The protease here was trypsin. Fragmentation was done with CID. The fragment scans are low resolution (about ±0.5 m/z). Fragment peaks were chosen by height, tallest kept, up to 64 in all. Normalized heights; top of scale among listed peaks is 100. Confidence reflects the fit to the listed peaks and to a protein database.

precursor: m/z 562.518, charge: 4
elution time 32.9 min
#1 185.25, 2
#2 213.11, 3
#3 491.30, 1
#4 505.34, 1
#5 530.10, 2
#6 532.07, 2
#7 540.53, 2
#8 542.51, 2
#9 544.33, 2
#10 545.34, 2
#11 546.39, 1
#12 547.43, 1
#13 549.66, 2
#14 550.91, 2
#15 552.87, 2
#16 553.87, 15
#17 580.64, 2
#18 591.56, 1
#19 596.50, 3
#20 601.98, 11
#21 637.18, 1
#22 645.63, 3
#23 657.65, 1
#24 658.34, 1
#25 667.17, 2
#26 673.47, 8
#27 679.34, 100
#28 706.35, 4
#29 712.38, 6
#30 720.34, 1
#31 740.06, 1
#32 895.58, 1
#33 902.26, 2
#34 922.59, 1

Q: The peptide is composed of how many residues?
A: The peptide is 20 residues long.

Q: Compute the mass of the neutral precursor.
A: Applying (m/z − 1.00728) × 4 yields 2246.043 Da.

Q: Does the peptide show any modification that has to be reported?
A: Yes, it is modified: oxidation on M15.

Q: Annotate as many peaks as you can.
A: b(2) = 213.11; y(10)^2 = 596.50; y(16)^3 or b(11)-NH3^2 = 601.98; y(17)^3 = 645.63; b(12)^2 or y(18)^3 = 679.34; y(19)^3 = 712.38

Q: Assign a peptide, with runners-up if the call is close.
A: IVTMPVKGTEYHDGM(+15.99)NPEGR
P(correct): 85%
Other candidates: IVTM(+15.99)PVKGTEYHDGMNPEGR 10%
The peaks do not settle the modification site.

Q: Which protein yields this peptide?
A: Transglutaminase-like domain-containing protein (A0A8W8K4D7), residues 615 to 634 (shared; other genes: 4).